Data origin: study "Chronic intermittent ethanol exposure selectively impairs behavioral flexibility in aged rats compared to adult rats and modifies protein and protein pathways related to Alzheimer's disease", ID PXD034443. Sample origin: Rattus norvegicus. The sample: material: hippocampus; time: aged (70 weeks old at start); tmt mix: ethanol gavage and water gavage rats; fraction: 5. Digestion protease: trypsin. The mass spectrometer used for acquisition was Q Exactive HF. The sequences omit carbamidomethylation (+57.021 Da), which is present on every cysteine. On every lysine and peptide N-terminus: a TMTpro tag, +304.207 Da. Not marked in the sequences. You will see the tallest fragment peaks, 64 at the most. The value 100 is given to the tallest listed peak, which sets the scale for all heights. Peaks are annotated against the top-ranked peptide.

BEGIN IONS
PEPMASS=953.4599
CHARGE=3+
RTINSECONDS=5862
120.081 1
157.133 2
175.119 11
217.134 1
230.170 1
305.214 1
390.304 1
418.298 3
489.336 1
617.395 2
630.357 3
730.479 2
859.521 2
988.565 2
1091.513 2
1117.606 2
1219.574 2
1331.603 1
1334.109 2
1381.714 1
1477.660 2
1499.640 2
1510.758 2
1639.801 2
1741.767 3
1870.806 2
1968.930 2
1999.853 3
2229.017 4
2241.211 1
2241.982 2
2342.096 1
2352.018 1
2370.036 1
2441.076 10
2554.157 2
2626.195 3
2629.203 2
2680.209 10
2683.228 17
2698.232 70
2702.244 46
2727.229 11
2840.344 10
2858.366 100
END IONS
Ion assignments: -
Putative peptide: unidentified
Neutral mass: 2857.358 Da